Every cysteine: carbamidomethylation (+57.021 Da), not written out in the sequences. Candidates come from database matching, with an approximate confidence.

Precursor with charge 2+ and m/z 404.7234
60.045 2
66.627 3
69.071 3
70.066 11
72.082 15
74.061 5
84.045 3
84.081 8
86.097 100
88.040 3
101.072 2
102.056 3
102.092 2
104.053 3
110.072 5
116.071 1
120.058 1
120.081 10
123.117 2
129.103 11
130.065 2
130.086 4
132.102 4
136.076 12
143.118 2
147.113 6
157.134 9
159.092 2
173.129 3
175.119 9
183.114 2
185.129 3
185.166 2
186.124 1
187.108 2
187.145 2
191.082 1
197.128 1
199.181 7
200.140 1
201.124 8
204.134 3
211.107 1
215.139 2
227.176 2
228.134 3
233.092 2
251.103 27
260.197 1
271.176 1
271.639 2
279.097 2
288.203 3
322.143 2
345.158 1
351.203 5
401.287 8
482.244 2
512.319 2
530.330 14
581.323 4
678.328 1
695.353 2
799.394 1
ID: INVMFGK (very strong)
Molecular formula: C37H61N9O9S
Monoisotopic mass: 807.4313 Da
Cleavages seen: 6 of 6
From protein: Ankyrin repeat protein 1 (GL50803_0040016, A0A644F5X2)
Residues: 21-27
Species: Giardia intestinalis
Measured neutral mass: 807.432 Da
Marked peaks:
60.045 2 ?
66.627 3 ?
69.071 3 ?
70.066 11 ?
72.082 15 Imm-V
74.061 5 ?
84.045 3 ?
84.081 8 Imm-K-NH3
86.097 100 Imm-L/I
88.040 3 ?
101.072 2 ?
102.056 3 ?
102.092 2 ?
104.053 3 Imm-M
110.072 5 ?
116.071 1 ?
120.058 1 ?
120.081 10 Imm-F
123.117 2 ?
129.103 11 y1-H2O
130.065 2 ?
130.086 4 y1-NH3
132.102 4 ?
136.076 12 ?
143.118 2 ?
147.113 6 y1
157.134 9 ?
159.092 2 ?
173.129 3 ?
175.119 9 ?
183.114 2 ?
185.129 3 ?
185.166 2 ?
186.124 1 y2-H2O
187.108 2 y2-NH3
187.145 2 ?
191.082 1 ?
197.128 1 ?
199.181 7 ?
200.140 1 a2
201.124 8 ?
204.134 3 y2
211.107 1 b2-NH3
215.139 2 ?
227.176 2 ?
228.134 3 b2
233.092 2 ?
251.103 27 ?
260.197 1 ?
271.176 1 ?
271.639 2 ?
279.097 2 ?
288.203 3 ?
322.143 2 ?
345.158 1 NVM internal
351.203 5 y3
401.287 8 ?
482.244 2 y4
512.319 2 ?
530.330 14 ?
581.323 4 ?
678.328 1 y6-NH3
695.353 2 y6
799.394 1 ?

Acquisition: organism=Giardia lamblia ATCC 50803. Sample conditions: material: trophozoite cells; medium: TYI-S-33; strain: WB-C6; genotype: parental, metronidazole sensitive. Protein digestion was performed with trypsin. How were the spectra acquired? On Q Exactive Plus, using HCD.